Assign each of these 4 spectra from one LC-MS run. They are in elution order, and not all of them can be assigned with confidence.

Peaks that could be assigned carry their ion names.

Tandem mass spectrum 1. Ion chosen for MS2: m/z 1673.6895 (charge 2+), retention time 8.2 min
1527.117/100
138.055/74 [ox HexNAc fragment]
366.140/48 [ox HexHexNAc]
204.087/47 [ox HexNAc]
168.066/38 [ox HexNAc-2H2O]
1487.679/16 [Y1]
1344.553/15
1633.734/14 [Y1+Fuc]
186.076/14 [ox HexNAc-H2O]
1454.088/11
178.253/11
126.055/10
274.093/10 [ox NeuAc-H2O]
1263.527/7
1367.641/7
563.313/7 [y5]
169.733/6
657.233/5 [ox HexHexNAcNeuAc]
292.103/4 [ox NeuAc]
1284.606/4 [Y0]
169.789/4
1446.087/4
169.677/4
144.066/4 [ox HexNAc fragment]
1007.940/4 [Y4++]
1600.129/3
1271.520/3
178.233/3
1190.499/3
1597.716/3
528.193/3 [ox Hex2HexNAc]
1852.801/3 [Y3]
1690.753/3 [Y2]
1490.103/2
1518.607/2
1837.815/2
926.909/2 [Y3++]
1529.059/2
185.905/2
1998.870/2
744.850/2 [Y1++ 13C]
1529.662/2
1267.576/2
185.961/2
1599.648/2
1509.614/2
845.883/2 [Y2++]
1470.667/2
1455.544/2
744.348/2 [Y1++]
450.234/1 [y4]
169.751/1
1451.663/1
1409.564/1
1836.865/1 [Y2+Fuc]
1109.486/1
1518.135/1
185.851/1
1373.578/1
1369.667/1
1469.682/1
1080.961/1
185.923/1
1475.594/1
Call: YKN[Glycan:HexNAc4Hex5Fuc1NeuAc1]NSDISSTR as its M+2 isotope, strong, 90%
Elemental formula: C131H214N22O78
Taxon: Homo sapiens

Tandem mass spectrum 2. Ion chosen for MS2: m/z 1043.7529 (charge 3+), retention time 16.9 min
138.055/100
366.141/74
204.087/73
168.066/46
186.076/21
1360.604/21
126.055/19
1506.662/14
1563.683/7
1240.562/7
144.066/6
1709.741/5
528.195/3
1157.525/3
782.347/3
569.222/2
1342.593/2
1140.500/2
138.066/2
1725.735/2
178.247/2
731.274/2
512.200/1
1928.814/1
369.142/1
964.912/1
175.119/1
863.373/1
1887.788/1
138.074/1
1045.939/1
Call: no reliable match

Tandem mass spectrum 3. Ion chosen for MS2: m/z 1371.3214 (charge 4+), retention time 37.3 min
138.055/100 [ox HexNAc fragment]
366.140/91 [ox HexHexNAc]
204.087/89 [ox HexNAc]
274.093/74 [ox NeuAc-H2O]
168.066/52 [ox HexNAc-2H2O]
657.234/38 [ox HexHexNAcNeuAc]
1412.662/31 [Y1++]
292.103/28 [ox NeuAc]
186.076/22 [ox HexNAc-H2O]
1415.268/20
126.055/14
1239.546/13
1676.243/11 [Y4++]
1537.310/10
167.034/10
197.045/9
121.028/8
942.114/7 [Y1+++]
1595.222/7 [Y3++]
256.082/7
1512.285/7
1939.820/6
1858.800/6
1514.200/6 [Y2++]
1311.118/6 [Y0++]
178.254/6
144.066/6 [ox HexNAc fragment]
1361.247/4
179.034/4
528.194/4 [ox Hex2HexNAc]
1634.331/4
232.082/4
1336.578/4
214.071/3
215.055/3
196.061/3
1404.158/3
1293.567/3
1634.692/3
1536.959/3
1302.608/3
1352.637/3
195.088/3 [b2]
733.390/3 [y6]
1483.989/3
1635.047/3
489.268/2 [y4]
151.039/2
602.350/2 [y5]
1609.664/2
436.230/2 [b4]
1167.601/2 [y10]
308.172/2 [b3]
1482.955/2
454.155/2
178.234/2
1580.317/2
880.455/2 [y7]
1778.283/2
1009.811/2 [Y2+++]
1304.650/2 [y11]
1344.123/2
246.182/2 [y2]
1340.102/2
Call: HGIQYFNN[Glycan:HexNAc5Hex6NeuAc3]NTQHSSLFMLNEVK, strong, 90%
Elemental formula: C225H349N41O114S
Taxon: Homo sapiens

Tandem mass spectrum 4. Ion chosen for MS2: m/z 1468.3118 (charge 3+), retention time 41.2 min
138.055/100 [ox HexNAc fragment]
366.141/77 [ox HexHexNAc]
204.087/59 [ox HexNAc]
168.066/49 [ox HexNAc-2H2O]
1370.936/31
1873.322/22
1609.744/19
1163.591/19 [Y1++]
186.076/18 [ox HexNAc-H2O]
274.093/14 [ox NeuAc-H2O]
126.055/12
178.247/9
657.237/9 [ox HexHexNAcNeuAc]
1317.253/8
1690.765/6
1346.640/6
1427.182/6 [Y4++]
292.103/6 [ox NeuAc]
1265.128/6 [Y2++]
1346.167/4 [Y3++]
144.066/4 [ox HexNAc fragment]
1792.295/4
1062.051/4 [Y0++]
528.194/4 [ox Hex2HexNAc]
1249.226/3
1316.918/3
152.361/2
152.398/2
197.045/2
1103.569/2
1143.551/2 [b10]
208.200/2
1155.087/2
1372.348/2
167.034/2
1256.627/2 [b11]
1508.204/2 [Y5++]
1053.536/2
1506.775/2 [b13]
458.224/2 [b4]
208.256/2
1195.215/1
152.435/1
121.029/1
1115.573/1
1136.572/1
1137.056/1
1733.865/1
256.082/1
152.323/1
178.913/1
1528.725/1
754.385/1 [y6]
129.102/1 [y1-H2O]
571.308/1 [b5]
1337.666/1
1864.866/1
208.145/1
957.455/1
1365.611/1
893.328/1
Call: VDKDLQSLEDILHQVEN[Glycan:HexNAc5Hex6NeuAc1]K as its M+1 isotope, strong, 90%
Elemental formula: C178H293N31O96
Taxon: Homo sapiens

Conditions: The sample derives from Homo sapiens. Plasma IgG purified, digested by FASP (DTT reduction, IAA alkylation, trypsin), intact N-glycopeptides enriched with HILIC, label-free LC-MS/MS on Orbitrap Fusion Lumos (52 min gradient); pGlyco 2.0 and MaxQuant analysis. Sample details: material: blood plasma, purified IgG; clinical group: prostate carcinoma; extract: HILIC N-glycopeptide enrichment. Digestion: trypsin. Spectra were recorded on Orbitrap Fusion Lumos using HCD fragmentation.